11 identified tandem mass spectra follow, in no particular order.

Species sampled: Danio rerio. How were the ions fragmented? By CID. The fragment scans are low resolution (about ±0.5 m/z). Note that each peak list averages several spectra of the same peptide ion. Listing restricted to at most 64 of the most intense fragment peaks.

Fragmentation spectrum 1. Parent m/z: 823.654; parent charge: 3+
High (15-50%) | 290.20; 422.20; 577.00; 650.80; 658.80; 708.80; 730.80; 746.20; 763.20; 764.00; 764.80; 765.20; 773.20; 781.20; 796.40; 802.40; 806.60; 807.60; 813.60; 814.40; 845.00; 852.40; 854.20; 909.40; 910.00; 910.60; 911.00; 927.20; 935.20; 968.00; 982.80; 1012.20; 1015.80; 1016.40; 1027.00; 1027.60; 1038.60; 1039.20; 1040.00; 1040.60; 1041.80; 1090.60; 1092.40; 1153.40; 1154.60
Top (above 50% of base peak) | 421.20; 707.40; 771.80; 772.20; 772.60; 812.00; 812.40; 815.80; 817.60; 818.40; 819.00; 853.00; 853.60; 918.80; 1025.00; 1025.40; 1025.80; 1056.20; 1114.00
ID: ENFGGQMYELM(ox)DDC(cam)DNIMDR
Conf.: 0.99
Calculated mass: 2467.9389 Da
Order not fixed by the main ion series: E1-G5, M7-Y8, D12-C14, D15-I17, D19-R20
Ion assignments: y3+ at 421.20 | b17++ at 1025.00 | precursor-H2O+++ at 817.60 | y12++ at 772.20 | y11++ at 707.40 | y13++ or b14++ at 853.60 | b9+ at 1056.20 | y14++ at 918.80 | b11++ at 658.80 | y6+ at 763.20 | y10++ at 650.80 | b8+ at 927.20 | b18++ at 1090.60 | y2+ at 290.20 | y15++ at 982.80 | y9+ at 1153.40 | y3+ 13C at 422.20 | b7-H2O+ or y6-NH3+ at 746.20

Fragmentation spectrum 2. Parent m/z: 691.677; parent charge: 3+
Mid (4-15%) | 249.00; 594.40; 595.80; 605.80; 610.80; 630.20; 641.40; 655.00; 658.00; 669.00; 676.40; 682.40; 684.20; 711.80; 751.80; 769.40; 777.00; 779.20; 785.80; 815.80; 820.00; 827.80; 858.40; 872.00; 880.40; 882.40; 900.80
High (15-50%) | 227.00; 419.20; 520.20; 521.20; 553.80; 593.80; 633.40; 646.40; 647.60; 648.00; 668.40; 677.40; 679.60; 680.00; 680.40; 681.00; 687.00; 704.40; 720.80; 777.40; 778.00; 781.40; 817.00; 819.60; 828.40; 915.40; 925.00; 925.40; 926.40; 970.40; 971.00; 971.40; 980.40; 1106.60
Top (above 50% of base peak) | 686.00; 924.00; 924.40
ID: ILSESEIDTHLMALTERD
Conf.: 0.99
Calculated mass: 2072.0096 Da
Order not fixed by the main ion series: S5-D8, T9-M12, E16-R17
Ion assignments: y16++ at 924.40 | b17+++ at 647.60 | y4+ at 520.20 | b17++ or b9-H2O+ at 970.40 | y5+ at 633.40 | b13++ at 720.80 | y3+ at 419.20 | y10++ at 593.80 | b14++ at 777.40 | y17++ at 980.40 | b2+ at 227.00 | y6+ at 704.40 | y4+ 13C at 521.20 | y14++ at 815.80 | y15++ at 880.40

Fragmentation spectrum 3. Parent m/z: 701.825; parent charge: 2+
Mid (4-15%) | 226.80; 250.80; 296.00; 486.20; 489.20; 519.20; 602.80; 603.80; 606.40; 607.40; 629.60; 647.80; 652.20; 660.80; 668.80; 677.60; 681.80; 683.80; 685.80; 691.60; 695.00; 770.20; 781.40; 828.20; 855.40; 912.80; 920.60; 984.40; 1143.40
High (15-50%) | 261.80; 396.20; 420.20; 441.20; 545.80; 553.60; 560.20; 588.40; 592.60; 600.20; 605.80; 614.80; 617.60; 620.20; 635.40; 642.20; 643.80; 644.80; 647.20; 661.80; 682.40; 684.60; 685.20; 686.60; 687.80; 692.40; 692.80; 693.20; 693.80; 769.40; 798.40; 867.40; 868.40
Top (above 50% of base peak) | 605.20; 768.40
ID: FMEQVYGQSASR
Conf.: 0.99
Calculated mass: 1401.6347 Da
Order not fixed by the main ion series: F1-Q4, S9-R12
Ion assignments: y7+ at 768.40 | y6+ at 605.20 | b6+ at 798.40 | precursor-H2O++ at 692.80 | y7+ 13C at 769.40 | y4+ at 420.20 | b5+ at 635.40 | y8+ at 867.40 | a5+ at 607.40 | b7+ at 855.40 | b4-NH3+ at 519.20 | b6-NH3+ at 781.40

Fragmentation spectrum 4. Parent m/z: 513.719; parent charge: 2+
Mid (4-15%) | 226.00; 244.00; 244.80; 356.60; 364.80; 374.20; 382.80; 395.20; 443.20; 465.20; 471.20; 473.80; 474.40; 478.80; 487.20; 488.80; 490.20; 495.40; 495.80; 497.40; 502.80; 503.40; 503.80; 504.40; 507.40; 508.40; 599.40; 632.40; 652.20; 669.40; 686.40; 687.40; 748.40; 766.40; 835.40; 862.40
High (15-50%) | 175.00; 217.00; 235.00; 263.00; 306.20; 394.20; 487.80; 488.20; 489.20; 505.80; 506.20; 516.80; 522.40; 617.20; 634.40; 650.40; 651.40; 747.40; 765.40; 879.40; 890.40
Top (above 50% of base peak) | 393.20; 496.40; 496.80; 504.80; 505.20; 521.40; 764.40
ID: FDNEQSMR
Conf.: 0.99
Calculated mass: 1025.4236 Da
Order not fixed by the main ion series: none
Ion assignments: y6+ at 764.40 | precursor-H2O++ at 505.20 | y3+ at 393.20 | y4+ at 521.40 | y6+ 13C at 765.40 | y2+ at 306.20 | y5+ at 650.40 | b2+ at 263.00 | b5+ at 634.40 | a2+ at 235.00 | b5-NH3+ at 617.20 | b4-H2O+ at 488.20 | y4+ 13C at 522.40 | y7+ at 879.40 | y1+ at 175.00 | y3+ 13C at 394.20 | y5+ 13C at 651.40 | y6++ at 382.80 | b7-NH3+ at 835.40 | y7-NH3+ at 862.40

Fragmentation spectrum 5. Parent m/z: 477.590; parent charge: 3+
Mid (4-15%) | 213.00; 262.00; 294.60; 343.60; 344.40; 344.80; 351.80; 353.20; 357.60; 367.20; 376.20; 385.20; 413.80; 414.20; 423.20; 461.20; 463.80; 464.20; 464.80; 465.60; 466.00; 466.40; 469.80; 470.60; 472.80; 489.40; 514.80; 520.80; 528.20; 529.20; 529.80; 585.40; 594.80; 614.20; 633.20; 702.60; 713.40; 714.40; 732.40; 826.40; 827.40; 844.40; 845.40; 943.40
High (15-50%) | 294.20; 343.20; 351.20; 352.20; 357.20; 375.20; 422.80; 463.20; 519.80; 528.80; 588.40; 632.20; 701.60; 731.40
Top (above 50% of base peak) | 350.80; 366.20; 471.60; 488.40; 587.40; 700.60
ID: EIC(cam)NDVLVLLDK
Conf.: 0.99
Calculated mass: 1429.7487 Da
Order not fixed by the main ion series: E1-I2, N4-D5, D11-K12
Ion assignments: y6+ at 700.60 | precursor-H2O+++ at 471.60 | y5+ at 587.40 | y6++ at 350.80 | b6++ at 366.20 | y4+ at 488.40 | y6+ 13C at 701.60 | y3+ at 375.20 | b5+ at 632.20 | b6+ at 731.40 | b9++ at 528.80 | b7++ at 422.80 | y3-H2O+ or b6-H2O++ at 357.20 | y5++ at 294.20 | y5+ 13C at 588.40 | b9-H2O++ at 519.80 | b7+ at 844.40 | b6+ 13C at 732.40 | y4+ 13C at 489.40 | b5+ 13C at 633.20 | b5-H2O+ at 614.20 | b7-H2O++ at 413.80 | b10++ at 585.40 | y3+ 13C at 376.20 | b7+ 13C at 845.40 | b7-H2O+ at 826.40 | y2+ at 262.00 | b3-H2O+ at 385.20 | y9++ at 514.80 | y10++ at 594.80 | b8+ at 943.40

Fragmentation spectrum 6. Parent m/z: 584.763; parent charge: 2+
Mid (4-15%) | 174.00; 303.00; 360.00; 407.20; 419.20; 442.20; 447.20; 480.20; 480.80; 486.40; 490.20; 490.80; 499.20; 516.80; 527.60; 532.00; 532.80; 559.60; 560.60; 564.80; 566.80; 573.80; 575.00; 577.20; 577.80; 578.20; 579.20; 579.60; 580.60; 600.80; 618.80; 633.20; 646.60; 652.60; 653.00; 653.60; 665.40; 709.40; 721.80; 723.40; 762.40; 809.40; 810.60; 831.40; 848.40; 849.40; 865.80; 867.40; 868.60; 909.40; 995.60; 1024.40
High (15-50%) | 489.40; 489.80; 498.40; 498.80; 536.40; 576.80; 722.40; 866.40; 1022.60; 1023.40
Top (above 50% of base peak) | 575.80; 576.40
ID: (ac)-MEGSGEEFLK
Conf.: 0.99
Calculated mass: 1167.5118 Da
Order not fixed by the main ion series: none
Ion assignments: precursor-H2O++ at 575.80 | y9++ at 498.40 | b9+ at 1022.60 | y6+ at 722.40 | y9-H2O++ at 489.40 | b9+ 13C at 1023.40 | y8+ at 866.40 | y4+ at 536.40 | y6+ 13C at 723.40 | b4+ at 447.20 | y3+ at 407.20 | y5+ at 665.40 | b2+ at 303.00 | b8+ at 909.40 | y7+ at 809.40 | b6+ at 633.20 | b1+ at 174.00 | b7+ at 762.40 | y9+ at 995.60 | a4+ at 419.20 | y8-H2O+ at 848.40

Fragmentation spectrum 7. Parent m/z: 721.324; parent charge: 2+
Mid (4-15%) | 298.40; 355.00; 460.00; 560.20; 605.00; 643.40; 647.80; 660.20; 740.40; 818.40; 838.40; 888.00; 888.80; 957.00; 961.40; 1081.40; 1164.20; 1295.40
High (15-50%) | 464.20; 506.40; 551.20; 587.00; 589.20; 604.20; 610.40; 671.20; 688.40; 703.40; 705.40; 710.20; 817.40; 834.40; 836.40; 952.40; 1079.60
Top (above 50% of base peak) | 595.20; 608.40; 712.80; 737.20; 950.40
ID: FSQENVEGSWMK
Conf.: 0.99
Calculated mass: 1440.6344 Da
Order not fixed by the main ion series: W10-M11
Ion assignments: y6+ at 737.20 | y5+ at 608.40 | y8+ at 950.40 | y9+ at 1079.60 | y7+ at 836.40 | y3+ at 464.20 | y10++ at 604.20 | b6+ at 705.40 | b7-NH3+ at 817.40 | y4+ at 551.20 | b5-NH3+ at 589.20 | b7+ at 834.40 | b11+ at 1295.40 | b9-NH3+ at 961.40 | y11++ at 647.80 | b7-NH3+ 13C at 818.40

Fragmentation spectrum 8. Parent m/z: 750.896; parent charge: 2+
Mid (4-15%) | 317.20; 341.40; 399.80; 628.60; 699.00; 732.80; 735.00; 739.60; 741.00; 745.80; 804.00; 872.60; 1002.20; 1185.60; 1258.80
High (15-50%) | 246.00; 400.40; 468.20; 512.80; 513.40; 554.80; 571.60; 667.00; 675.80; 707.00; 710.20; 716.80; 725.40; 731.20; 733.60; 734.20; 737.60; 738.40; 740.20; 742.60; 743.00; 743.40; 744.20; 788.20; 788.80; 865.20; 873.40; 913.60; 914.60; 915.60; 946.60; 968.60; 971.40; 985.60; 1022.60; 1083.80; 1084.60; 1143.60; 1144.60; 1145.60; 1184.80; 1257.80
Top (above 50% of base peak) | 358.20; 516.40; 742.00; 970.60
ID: NMATIGGNILSANPK
Conf.: 0.99
Calculated mass: 1499.7766 Da
Order not fixed by the main ion series: N1-M2, G7-I9, S11-A12, P14-K15
Ion assignments: y10+ at 970.60 | y5+ at 516.40 | y3+ at 358.20 | precursor-H2O++ at 742.00 | y9+ at 913.60 | y11+ at 1083.80 | b12+ at 1143.60 | b10+ at 985.60 | b5-H2O+ at 513.40 | y12+ at 1184.80 | y9+ 13C at 914.60 | b2+ at 246.00 | y7-NH3+ at 725.40 | b10-NH3+ at 968.60 | y10+ 13C at 971.40 | b13+ at 1257.80 | b9+ at 872.60 | y13++ at 628.60 | b3+ at 317.20 | b13+ 13C at 1258.80

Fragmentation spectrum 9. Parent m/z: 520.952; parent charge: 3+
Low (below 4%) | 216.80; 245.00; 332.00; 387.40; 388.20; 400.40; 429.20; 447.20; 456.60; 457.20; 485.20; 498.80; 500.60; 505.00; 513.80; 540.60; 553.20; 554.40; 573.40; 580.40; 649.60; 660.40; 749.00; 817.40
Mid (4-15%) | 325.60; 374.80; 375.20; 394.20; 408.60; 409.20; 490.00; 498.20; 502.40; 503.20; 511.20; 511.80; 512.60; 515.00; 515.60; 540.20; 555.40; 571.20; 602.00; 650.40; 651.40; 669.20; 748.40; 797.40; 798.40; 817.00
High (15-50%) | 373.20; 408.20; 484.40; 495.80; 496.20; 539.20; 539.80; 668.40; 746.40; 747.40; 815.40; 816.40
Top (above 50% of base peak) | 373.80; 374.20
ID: IEQLSPFPFDLVR
Conf.: 0.99
Calculated mass: 1559.8348 Da
Order not fixed by the main ion series: I1-L4, P8-F9, L11-R13
Ion assignments: y6++ at 373.80 | y6+ at 746.40 | y9++ at 539.20 | y8++ at 495.80 | b7+ at 815.40 | b7++ at 408.20 | y6+ 13C at 747.40 | b6+ at 668.40 | b4+ at 484.40 | b6-H2O+ at 650.40 | y4+ at 502.40 | b7-H2O+ at 797.40 | b5+ at 571.20 | b7-H2O+ 13C at 798.40 | y4+ 13C at 503.20 | b4+ 13C at 485.20 | y3+ at 387.40

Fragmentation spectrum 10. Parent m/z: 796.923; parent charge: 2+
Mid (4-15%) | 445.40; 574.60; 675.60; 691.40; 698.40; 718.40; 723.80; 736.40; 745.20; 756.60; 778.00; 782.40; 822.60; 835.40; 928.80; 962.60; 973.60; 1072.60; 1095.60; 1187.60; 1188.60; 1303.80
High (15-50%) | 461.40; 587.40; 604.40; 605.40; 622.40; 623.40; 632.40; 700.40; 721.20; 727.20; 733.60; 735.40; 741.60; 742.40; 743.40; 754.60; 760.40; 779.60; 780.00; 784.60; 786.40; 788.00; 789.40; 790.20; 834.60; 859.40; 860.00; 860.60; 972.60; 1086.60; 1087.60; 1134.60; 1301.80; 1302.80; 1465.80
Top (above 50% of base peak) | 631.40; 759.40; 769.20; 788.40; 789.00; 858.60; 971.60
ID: KYNTDIVQGLTNAR
Conf.: 0.99
Calculated mass: 1591.8318 Da
Order not fixed by the main ion series: K1-Y2, T11-R14
Ion assignments: y7+ at 759.40 | y8+ at 858.60 | y9+ at 971.60 | precursor-H2O++ at 788.40 | y6+ at 631.40 | y8+ 13C at 859.40 | y9+ 13C at 972.60 | y10+ at 1086.60 | y12+ at 1301.80 | y6+ 13C at 632.40 | y4+ at 461.40 | y12+ 13C at 1302.80 | b7+ at 834.60 | b5-H2O+ at 604.40 | y7+ 13C at 760.40 | b5+ at 622.40 | b6+ at 735.40 | y10+ 13C at 1087.60 | y11+ at 1187.60 | b6-NH3+ at 718.40 | y5+ at 574.60 | b8+ at 962.60 | y11+ 13C at 1188.60 | b7+ 13C at 835.40

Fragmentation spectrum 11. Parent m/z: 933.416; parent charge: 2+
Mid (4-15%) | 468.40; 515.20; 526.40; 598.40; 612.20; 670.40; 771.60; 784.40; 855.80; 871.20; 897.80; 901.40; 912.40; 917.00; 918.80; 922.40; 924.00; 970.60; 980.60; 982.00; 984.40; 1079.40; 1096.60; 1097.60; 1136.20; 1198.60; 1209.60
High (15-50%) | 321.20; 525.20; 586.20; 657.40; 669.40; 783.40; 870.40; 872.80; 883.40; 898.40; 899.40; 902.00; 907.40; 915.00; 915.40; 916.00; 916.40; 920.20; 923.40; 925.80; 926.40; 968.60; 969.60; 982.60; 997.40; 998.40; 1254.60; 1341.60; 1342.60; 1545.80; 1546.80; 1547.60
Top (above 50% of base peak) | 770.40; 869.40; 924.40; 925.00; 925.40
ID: (ac)-DDEIAALVVDNGSGM(ox)CKA
Conf.: 0.99
Calculated mass: 1864.8183 Da
Order not fixed by the main ion series: D1-I4, C16-A18
Ion assignments: precursor-H2O++ at 924.40 | b7+ at 770.40 | b8+ at 869.40 | b9+ at 968.60 | b15+ at 1545.80 | y3+ at 321.20 | y10+ at 997.40 | b8+ 13C at 870.40 | b9+ 13C at 969.60 | b6+ at 657.40 | y9+ at 898.40 | b12+ at 1254.60 | y5+ at 525.20 | b15+ 13C at 1546.80 | b13+ at 1341.60 | y10+ 13C at 998.40 | b5+ at 586.20 | y7+ at 669.40 | b13+ 13C at 1342.60 | y8+ at 783.40 | b7+ 13C at 771.60 | y6+ at 612.20 | y12+ at 1209.60 | y11-NH3+ at 1079.40 | y4+ at 468.40 | y11+ at 1096.60 | b4+ at 515.20